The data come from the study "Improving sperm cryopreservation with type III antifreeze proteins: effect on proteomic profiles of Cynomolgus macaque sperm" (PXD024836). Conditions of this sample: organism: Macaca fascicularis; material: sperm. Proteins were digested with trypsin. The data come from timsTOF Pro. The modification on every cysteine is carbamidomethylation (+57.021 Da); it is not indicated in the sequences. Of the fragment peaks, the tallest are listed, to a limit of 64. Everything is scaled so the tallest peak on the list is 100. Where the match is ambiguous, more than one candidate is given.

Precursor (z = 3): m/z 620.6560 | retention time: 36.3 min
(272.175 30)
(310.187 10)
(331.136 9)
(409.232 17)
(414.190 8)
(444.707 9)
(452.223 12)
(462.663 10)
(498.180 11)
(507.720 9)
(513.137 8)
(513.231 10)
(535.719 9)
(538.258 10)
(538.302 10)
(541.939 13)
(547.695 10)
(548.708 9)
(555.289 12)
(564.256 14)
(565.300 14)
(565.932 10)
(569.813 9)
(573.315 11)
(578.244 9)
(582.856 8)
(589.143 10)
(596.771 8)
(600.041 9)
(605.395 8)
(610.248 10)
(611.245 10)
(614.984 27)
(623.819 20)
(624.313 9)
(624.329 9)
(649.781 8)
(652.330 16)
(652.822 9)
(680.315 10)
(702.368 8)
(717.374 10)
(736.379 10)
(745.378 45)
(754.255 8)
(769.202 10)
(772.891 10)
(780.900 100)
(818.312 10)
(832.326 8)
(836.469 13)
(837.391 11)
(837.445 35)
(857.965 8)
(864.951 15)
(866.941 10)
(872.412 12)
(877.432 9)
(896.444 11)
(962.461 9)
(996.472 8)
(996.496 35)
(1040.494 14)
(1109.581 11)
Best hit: WLASVGHICGGSLIHPR
Chance of being right: 99%
Competing matches: none
Modified residues: only the fixed ones
Molecular formula: C83H130N26O21S
Precursor mass error: -8.7 ppm
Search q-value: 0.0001
Specificity: one end was not made by the enzyme
Residues the ladder does not order: S4-V5, G10-I14, P16-R17
Annotated peaks: [(272.175, "y2+"), (409.232, "y3+"), (555.289, "y10++"), (614.984, "prec-NH3+++"), (623.819, "y11++"), (652.330, "y12++"), (717.374, "b14-H2O++"), (736.379, "y14-H2O++"), (745.378, "y14++"), (780.900, "y15++"), (836.469, "y8+"), (837.445, "y16++"), (996.496, "y9+"), (1109.581, "y10+")]